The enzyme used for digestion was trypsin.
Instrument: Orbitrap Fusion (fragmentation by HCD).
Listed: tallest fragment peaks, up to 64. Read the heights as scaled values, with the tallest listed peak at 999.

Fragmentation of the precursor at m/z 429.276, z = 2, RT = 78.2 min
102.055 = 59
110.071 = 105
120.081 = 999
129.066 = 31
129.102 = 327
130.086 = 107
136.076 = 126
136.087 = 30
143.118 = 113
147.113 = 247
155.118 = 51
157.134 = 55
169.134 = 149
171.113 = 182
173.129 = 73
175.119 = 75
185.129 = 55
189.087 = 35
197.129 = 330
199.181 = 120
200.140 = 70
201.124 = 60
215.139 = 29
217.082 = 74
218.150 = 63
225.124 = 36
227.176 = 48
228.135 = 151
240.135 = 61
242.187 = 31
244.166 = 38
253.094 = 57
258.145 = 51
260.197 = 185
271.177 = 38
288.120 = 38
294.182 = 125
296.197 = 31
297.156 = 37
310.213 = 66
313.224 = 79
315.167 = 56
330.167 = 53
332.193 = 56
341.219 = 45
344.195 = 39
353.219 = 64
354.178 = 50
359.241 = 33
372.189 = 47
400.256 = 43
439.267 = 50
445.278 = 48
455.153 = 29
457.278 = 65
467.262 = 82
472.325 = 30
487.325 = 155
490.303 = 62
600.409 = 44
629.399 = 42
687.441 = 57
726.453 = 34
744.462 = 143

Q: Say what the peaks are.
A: 129.10: y1-H2O, 147.11: y1, 260.20: y2, 171.11: b2, 487.33: y5, 228.14: internal LGG, 744.46: y8, 143.12: a2, 130.09: y1-NH3, 467.26: b6-H2O, 353.22: b4-H2O, 240.14: b3-H2O, 687.44: y7, 315.17: internal GSLG, 258.15: b3, 341.22: internal LGGI, 600.41: y6, 244.17: y5++, 726.45: y8-H2O, 242.19: y2-H2O

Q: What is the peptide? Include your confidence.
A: LGSLGGILK
Confidence: confident, 99%
Also possible: none

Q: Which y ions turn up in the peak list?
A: y1, y2, y5, y6, y7 and y8.